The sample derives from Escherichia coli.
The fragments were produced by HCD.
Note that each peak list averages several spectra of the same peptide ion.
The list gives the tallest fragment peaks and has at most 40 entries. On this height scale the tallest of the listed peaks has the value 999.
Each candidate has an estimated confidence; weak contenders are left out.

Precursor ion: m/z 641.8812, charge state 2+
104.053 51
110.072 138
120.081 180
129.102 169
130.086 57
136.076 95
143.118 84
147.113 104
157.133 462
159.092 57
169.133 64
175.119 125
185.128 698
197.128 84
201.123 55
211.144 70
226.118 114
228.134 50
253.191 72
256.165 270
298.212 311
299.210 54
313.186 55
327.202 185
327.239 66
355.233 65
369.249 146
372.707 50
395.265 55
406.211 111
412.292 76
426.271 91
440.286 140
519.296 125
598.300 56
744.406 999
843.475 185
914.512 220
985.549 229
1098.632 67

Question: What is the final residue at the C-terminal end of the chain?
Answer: Lysine (K)

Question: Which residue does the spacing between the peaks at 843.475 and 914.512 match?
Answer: The gap is 71.037, which matches alanine (A), residue mass 71.037.

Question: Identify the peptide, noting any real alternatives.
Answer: ALLAAVPQLGAMK 99%

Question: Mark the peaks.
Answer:
mz,ion
147.11,y1
406.21,y4
519.30,y5
744.41,y7
372.71,y7^2
843.48,y8
914.51,y9
985.55,y10
1098.63,y11
185.13,b2
298.21,b3
369.25,b4
440.29,b5
129.10,y1-18
130.09,y1-17
157.13,a2
412.29,a5
169.13,internal VP-28
197.13,internal VP
226.12,internal PQ
256.17,internal LAA
355.23,internal LAAV
598.30,internal PQLGAM
104.05,immonium M
299.21,b3 13C

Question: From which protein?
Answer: Glutathione import ATP-binding protein GsiA (gsiA, P75796), residues 267 to 279.

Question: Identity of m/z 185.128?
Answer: m/z 185.128 corresponds to b2, i.e. the first 2 residues (AL), charge 1+.

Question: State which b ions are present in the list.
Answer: b2, b3, b4 and b5.

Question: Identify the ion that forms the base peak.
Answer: m/z 744.406 is labelled y7, which refers to the last 7 residues (PQLGAMK), charge 1+.